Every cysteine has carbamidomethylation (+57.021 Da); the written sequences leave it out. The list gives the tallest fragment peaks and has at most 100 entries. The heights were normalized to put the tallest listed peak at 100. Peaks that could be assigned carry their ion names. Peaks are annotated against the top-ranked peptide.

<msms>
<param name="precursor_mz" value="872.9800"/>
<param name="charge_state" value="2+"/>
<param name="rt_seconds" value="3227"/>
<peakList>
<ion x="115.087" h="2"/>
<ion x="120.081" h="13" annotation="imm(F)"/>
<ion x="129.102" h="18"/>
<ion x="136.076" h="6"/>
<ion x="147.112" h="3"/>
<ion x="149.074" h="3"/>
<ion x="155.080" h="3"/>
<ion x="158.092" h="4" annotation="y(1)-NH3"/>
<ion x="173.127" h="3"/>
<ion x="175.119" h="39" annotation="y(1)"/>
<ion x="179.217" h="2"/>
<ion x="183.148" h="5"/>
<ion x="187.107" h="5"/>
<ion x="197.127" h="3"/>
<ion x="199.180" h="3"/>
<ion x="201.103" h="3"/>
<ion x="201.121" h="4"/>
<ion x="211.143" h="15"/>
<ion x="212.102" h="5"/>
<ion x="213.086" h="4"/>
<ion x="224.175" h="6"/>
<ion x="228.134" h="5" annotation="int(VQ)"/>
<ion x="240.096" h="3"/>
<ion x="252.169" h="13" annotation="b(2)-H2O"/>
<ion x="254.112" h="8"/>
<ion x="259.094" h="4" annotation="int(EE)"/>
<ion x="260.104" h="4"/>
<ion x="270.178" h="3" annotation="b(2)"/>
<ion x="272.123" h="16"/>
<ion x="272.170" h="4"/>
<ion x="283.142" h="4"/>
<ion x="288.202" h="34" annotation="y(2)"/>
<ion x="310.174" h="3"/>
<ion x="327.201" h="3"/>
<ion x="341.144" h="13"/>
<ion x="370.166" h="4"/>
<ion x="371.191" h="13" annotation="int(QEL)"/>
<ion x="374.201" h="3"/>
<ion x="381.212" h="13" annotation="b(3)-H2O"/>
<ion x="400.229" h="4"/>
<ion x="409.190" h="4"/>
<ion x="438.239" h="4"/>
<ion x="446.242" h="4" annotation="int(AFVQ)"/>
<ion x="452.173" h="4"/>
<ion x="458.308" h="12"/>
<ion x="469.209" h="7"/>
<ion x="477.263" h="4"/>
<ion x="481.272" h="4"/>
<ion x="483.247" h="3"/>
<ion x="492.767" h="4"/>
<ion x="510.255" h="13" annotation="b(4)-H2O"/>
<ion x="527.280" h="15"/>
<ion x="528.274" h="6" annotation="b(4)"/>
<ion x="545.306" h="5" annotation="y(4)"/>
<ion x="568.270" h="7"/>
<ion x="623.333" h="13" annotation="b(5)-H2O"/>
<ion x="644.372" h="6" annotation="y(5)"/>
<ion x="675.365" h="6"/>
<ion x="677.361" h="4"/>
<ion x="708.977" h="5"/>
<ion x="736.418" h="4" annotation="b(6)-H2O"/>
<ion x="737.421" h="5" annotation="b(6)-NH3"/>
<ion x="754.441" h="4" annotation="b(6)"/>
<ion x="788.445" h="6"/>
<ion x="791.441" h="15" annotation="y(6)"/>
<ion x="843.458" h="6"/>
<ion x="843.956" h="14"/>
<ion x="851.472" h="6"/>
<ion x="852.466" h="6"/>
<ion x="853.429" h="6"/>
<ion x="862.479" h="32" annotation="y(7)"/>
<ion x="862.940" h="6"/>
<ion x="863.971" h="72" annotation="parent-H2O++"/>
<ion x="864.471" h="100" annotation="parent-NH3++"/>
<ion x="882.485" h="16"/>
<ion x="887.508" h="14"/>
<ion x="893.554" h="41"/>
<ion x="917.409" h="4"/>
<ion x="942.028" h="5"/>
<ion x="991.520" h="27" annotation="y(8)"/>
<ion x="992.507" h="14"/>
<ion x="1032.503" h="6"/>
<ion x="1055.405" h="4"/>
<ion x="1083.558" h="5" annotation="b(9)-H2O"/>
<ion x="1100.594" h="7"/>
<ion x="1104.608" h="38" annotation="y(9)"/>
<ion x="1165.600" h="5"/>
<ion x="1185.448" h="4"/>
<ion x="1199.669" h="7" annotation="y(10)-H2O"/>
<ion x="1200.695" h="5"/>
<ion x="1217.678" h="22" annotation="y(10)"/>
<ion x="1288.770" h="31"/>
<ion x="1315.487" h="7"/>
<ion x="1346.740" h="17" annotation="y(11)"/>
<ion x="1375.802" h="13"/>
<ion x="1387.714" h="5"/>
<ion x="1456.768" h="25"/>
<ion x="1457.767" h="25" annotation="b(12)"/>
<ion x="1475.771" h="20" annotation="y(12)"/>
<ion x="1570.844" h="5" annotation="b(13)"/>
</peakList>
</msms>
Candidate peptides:
* [Acetyl]-VKEEIIEAFVQELR (confidence 0.99)
Modified residues: acetylation on the N-terminus; Elemental formula: C79H129N19O25; Calculated mass: 1743.9407 Da; Intensity explained: 54%; Bond coverage: 11 of 13; Protein: Vasodilator-stimulated phosphoprotein (VASP, P50552); Protein positions: 362-375; Taxon: Homo sapiens; Stretches of unproven order: V1-K2, Q11-E12

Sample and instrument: This sample is of Homo sapiens origin. The digesting enzyme was trypsin. Dissociation method: HCD.